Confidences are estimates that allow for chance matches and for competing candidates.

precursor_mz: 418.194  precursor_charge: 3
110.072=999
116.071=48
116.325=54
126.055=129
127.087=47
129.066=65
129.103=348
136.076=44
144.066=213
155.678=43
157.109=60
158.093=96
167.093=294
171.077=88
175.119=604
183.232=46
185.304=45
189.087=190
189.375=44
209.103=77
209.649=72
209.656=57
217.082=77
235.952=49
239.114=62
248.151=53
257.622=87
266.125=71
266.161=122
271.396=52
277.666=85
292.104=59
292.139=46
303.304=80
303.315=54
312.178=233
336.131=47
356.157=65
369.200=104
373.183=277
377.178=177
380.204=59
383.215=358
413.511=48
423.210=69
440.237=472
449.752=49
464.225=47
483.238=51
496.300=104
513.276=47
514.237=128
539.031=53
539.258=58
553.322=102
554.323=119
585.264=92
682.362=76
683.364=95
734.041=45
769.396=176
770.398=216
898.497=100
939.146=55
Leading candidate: RTDPDGPHSDR
ID confidence: almost certain, 98%
Modified residues: none
Matched intensity: 33%
Bonds covered: 5 of 10
Order taken from the database: R1-D3, P4-D5, G6-P7, S9-D10
Fragment matches:
mz,ion
110.072,immonium H
175.119,y1
373.183,b3
377.178,y3
514.237,y4
158.093,y1-17
585.264,b5
257.622,y4(2+)
356.157,b3-17
157.109,y1-18
292.139,int GPH

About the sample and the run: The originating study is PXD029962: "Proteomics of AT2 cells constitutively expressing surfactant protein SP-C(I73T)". Sample from Mus musculus. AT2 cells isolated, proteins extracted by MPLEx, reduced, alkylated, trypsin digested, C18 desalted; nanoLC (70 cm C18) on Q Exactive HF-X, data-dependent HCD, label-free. Sample details: strain: C57BL/6J; material: isolated lung alveolar type 2 cells; genotype: Sftpc I73T knock-in (I73T/CreERT). Proteolytic enzyme: trypsin. The method of fragmentation was HCD.